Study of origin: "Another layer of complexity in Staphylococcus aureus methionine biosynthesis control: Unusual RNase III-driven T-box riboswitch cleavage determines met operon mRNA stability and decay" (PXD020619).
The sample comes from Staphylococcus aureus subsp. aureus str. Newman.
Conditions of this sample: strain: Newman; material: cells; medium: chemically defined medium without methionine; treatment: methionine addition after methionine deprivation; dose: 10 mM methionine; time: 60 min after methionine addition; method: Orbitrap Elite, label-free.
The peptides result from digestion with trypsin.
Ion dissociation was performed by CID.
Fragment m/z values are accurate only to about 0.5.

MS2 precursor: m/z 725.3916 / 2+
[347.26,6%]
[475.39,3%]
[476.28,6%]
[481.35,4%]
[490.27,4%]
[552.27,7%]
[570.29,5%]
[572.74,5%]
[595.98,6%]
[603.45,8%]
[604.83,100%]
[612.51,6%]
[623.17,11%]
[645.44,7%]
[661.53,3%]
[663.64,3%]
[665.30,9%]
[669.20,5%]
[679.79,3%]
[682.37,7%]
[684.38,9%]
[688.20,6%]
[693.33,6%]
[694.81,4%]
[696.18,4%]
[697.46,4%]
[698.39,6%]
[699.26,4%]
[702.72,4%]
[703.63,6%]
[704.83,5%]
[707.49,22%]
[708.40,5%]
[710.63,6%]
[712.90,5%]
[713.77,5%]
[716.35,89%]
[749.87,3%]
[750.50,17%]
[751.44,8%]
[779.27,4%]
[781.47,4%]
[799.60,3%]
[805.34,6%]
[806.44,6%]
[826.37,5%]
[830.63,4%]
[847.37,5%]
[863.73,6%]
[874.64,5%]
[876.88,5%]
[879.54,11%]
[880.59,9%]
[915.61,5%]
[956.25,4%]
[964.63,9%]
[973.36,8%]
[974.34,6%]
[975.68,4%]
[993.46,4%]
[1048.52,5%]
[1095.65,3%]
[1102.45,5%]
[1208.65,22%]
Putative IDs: {"QLPM[+15.9949]TLFQIQSK": 0.98}
PTMs: oxidation on M4 | Calculated monoisotopic mass: 1448.7697 Da | Share of listed intensity explained: 49% | Backbone bonds with an ion: 5 of 11 | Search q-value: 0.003 | Source protein: Proline--tRNA ligase (proS, A6QGG3) | Protein's organism: Staphylococcus aureus | Order not shown by the fragments: Q1-L2, P3-M4, T5-L6, I9-K12
Ions assigned:
[347.26,6%] "unknown"
[475.39,3%] "y4"
[476.28,6%] "unknown"
[481.35,4%] "unknown"
[490.27,4%] "unknown"
[552.27,7%] "unknown"
[570.29,5%] "b5-NH3"
[572.74,5%] "unknown"
[595.98,6%] "unknown"
[603.45,8%] "y5"
[604.83,100%] "y10(2+)"
[612.51,6%] "unknown"
[623.17,11%] "unknown"
[645.44,7%] "unknown"
[661.53,3%] "unknown"
[663.64,3%] "unknown"
[665.30,9%] "unknown"
[669.20,5%] "unknown"
[679.79,3%] "unknown"
[682.37,7%] "b6-H2O"
[684.38,9%] "unknown"
[688.20,6%] "unknown"
[693.33,6%] "unknown"
[694.81,4%] "unknown"
[696.18,4%] "unknown"
[697.46,4%] "unknown"
[698.39,6%] "unknown"
[699.26,4%] "unknown"
[702.72,4%] "unknown"
[703.63,6%] "unknown"
[704.83,5%] "unknown"
[707.49,22%] "unknown"
[708.40,5%] "unknown"
[710.63,6%] "unknown"
[712.90,5%] "unknown"
[713.77,5%] "unknown"
[716.35,89%] "precursor-H2O(2+)"
[749.87,3%] "unknown"
[750.50,17%] "y6"
[751.44,8%] "y6 M+1"
[779.27,4%] "unknown"
[781.47,4%] "unknown"
[799.60,3%] "unknown"
[805.34,6%] "unknown"
[806.44,6%] "unknown"
[826.37,5%] "unknown"
[830.63,4%] "b7-NH3"
[847.37,5%] "b7"
[863.73,6%] "unknown"
[874.64,5%] "unknown"
[876.88,5%] "unknown"
[879.54,11%] "unknown"
[880.59,9%] "unknown"
[915.61,5%] "unknown"
[956.25,4%] "unknown"
[964.63,9%] "y8"
[973.36,8%] "unknown"
[974.34,6%] "unknown"
[975.68,4%] "b8"
[993.46,4%] "unknown"
[1048.52,5%] "unknown"
[1095.65,3%] "unknown"
[1102.45,5%] "unknown"
[1208.65,22%] "y10"